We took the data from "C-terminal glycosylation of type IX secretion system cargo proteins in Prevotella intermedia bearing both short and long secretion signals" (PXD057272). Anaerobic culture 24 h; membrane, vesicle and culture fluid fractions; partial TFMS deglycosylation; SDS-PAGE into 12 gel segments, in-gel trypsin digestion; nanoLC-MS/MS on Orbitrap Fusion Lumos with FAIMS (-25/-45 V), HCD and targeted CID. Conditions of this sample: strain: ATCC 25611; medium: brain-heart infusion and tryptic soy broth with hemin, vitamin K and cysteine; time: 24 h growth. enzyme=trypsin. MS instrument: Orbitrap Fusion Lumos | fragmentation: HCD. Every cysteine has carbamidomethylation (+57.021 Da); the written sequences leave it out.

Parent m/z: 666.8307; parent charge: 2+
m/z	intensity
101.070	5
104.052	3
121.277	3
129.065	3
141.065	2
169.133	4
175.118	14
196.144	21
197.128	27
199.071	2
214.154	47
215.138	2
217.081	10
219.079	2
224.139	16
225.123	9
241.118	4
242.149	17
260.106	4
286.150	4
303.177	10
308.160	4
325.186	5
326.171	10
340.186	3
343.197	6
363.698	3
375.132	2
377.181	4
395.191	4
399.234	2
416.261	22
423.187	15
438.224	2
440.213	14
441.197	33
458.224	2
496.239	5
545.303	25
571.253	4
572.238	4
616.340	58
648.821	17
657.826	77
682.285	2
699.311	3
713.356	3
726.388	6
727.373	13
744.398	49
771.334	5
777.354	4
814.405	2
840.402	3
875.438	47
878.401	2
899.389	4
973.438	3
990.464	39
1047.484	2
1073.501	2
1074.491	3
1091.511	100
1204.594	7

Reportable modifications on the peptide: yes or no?
No, none.

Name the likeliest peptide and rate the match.
#1 QLTDMQAELQR - firm

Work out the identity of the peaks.
y1 (175.118) | y2 (303.177) | y3 (416.261) | y4 (545.303) | y5 (616.340) | y6 (744.398) | y7 (875.438) | y7(2+) (438.224) | y8 (990.464) | y9 (1091.511) | y10 (1204.594) | b2 (242.149) | b3 (343.197) | b4 (458.224) | y2-NH3 (286.150) | y3-NH3 (399.234) | y6-H2O (726.388) | y6-NH3 (727.373) | y6-H2O(2+) (363.698) | y8-NH3 (973.438) | y9-H2O (1073.501) | y9-NH3 (1074.491) | b2-H2O (224.139) | b2-NH3 (225.123) | b3-H2O (325.186) | b3-NH3 (326.171) | b4-H2O (440.213) | b4-NH3 (441.197) | b5-H2O (571.253) | b5-NH3 (572.238) | b6-H2O (699.311) | b7-NH3 (771.334) | b8-H2O (899.389) | a1 (101.070) | a2 (214.154) | parent-H2O(2+) (657.826) | int. LT-H2O (197.128) | int. TD-H2O (199.071) | int. LT (215.138) | int. TD (217.081) | int. MQ (260.106) | int. DMQ (375.132) | Imm-M (104.052)

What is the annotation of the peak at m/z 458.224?
The signal at m/z 458.224 corresponds to b4, namely the first 4 residues (QLTD), charge 1+.

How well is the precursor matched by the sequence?
The expected m/z is 666.8325, making the error -2.6 ppm.

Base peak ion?
Identity of m/z 1091.511: y9 - the last 9 residues (TDMQAELQR), charge 1+.

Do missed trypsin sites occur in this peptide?
No missed cleavages.